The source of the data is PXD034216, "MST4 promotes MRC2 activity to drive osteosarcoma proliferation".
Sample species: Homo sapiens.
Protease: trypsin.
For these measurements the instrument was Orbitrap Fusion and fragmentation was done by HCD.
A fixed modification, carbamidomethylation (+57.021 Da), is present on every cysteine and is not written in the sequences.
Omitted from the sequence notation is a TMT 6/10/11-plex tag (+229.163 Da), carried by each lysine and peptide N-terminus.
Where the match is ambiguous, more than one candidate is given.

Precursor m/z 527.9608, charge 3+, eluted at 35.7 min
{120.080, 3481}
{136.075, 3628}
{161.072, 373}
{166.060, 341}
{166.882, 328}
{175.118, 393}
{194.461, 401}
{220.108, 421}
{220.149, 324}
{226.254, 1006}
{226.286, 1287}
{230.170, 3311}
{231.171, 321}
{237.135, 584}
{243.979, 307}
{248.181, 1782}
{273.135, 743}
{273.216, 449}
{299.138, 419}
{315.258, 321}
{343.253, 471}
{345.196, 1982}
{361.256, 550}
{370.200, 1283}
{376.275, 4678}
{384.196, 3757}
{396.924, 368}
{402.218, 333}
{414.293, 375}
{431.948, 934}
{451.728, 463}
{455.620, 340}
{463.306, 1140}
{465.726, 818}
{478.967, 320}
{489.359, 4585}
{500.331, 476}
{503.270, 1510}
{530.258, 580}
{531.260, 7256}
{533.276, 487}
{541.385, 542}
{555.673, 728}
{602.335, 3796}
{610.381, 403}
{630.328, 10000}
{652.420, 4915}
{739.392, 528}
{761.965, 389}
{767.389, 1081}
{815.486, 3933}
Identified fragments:
376.275 → y1 +K
489.359 → y2 +L
652.420 → y3 +Y
815.486 → y4 +Y
345.196 → b1 +N(deam)
402.218 → b2 +G
531.260 → b3 +E
630.328 → b4 +V
767.389 → b5 +H
384.196 → b5^2+
465.726 → b6^2+ +Y
503.270 → a3
602.335 → a4
739.392 → a5
237.135 → internal VH
136.075 → imm Y
230.170 → whole tag
231.171 → whole tag M+1
Peptide candidates:
* N(deam)GEVHYYLK (confident, 99%)
Modified residues: deamidation on N1 | Monoisotopic mass: 1580.8604 Da | Intensity explained: 72% | Backbone bonds with an ion: 8 of 8 | Species: Homo sapiens | Order not shown by the fragments: none